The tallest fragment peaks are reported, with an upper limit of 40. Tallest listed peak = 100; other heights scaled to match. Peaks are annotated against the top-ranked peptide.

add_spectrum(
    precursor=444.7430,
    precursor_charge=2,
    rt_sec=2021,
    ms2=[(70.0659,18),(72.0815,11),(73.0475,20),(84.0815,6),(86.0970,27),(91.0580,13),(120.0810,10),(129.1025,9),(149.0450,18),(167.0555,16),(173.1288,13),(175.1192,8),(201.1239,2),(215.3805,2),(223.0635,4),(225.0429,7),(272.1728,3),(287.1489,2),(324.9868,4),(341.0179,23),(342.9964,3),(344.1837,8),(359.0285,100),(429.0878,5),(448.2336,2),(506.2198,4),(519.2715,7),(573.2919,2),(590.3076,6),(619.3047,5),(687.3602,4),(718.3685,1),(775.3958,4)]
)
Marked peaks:
imm. V	72.0815
imm. L/I	86.0970
y1	175.1192
y4	506.2198
y5	619.3047
y6	718.3685
y7	775.3958
Likeliest peptide: LGVIDSER
Certainty: probable, 95%
Chemical formula: C37H65N11O14
Monoisotopic mass: 887.4712 Da
Intensity explained: 16%
Organism: Mus musculus
Measured neutral mass: 887.471 Da
Order not fixed by the main ion series: D5-E7

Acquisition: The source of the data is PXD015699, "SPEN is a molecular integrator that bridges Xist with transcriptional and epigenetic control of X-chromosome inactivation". The sample analysed here came from Mus musculus. Recorded for this sample: material: nuclear extract; extract: GFP-trap immunoprecipitate. enzyme=trypsin. Mass spectrometer: Q Exactive HF-X. Fragmentation method: HCD.